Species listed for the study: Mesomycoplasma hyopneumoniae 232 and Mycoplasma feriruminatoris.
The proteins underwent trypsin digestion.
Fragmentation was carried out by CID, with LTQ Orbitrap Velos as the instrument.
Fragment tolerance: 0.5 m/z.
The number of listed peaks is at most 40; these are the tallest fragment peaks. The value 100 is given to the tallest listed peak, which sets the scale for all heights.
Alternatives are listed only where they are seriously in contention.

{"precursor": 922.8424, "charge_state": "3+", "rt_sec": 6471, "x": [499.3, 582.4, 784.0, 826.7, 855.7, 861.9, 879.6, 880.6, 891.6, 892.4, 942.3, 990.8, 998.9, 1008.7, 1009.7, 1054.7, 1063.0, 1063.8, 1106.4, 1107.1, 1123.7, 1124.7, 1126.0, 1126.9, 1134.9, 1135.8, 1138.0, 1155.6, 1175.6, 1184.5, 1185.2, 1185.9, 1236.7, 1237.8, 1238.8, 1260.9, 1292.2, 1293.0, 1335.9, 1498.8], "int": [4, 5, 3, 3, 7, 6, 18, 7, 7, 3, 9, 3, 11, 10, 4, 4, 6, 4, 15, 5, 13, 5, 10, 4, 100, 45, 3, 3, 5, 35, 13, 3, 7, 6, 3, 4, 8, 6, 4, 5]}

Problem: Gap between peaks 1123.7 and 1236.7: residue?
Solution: A residue mass of 113.1, that of leucine or isoleucine (L/I), matches the observed gap of 113.0.

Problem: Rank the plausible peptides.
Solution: LASQVGSQLTGILYVLDEPSIGLHQK (99%)

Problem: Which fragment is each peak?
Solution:
| m/z | ion |
|---|---|
| 499.3 | b5 |
| 582.4 | y5 |
| 879.6 | y8 |
| 880.6 | y8 M+1 |
| 891.6 | y16++ |
| 942.3 | y17++ |
| 998.9 | y18++ |
| 1008.7 | y9 |
| 1009.7 | y9 M+1 |
| 1106.4 | y20++ |
| 1123.7 | y10 |
| 1124.7 | y10 M+1 |
| 1126.0 | y21-H2O++ or y21-NH3++ |
| 1134.9 | y21++ |
| 1155.6 | b12 |
| 1184.5 | y22++ |
| 1236.7 | y11 |
| 1335.9 | y12 |
| 1498.8 | y13 |

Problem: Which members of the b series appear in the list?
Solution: b5 and b12.